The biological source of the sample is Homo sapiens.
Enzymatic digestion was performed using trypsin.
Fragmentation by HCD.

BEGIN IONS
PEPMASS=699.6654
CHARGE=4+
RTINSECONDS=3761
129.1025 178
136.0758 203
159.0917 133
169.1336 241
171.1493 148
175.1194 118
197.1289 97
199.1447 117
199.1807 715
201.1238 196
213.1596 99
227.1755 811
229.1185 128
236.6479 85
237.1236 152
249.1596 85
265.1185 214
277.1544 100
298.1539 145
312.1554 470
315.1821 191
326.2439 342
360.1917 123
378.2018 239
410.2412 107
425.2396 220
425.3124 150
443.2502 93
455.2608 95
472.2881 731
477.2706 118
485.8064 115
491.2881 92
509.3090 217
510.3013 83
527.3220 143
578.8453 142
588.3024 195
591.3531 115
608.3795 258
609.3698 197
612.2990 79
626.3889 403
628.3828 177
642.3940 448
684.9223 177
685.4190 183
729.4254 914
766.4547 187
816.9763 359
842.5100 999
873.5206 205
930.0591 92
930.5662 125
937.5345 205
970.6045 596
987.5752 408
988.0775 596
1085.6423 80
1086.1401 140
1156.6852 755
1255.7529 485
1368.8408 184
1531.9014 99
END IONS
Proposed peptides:
#1 ILVVSNPVDILTYIVWKISGLPVTR	0.99
PTMs: none | Molecular formula: C133H219N31O34 | Monoisotopic mass: 2794.6361 Da | Precursor mass error: -1.3 ppm | Bond coverage: 18 of 24 | Protein: L-lactate dehydrogenase C chain (LDHC, P07864) | Position in protein: 133-157 | Species: Homo sapiens | Neutral mass: 2794.632 Da | Order not fixed by the main ion series: S5-N6, P7-V8, G20-L21, P22-T24
Assigned peaks:
ion	m/z
y_1	175.1194
y_4	472.2881
y_4++	236.6479
y_6	642.3940
y_7	729.4254
y_8	842.5100
y_9	970.6045
y_9++	485.8064
y_10	1156.6852
y_10++	578.8453
y_11	1255.7529
y_11++	628.3828
y_12	1368.8408
y_12++	684.9223
y_13	1531.9014
y_13++	766.4547
y_14++	816.9763
y_15++	873.5206
y_16++	930.0591
y_17++	987.5752
y_19++	1085.6423
b_2	227.1755
b_3	326.2439
b_4	425.3124
b_6	626.3889
b_9	937.5345
y_4-NH3	455.2608
b_6-H2O	608.3795
a_2	199.1807
int. PV-CO	169.1336
int. VV-CO	171.1493
int. PV	197.1289
int. VV	199.1447
int. IS	201.1238
int. LV	213.1596
int. DI	229.1185
int. TY-CO	237.1236
int. YI-CO	249.1596
int. TY	265.1185
int. YI	277.1544
int. PVD	312.1554
int. WK	315.1821
int. LTY-H2O	360.1917
int. LTY	378.2018
int. PVDI	425.2396
int. DILT	443.2502
int. TYIV	477.2706
int. ILTY	491.2881
imm Y	136.0758
imm W	159.0917
y_12++ isotope	685.4190
y_16++ isotope	930.5662
y_17++ isotope	988.0775
y_19++ isotope	1086.1401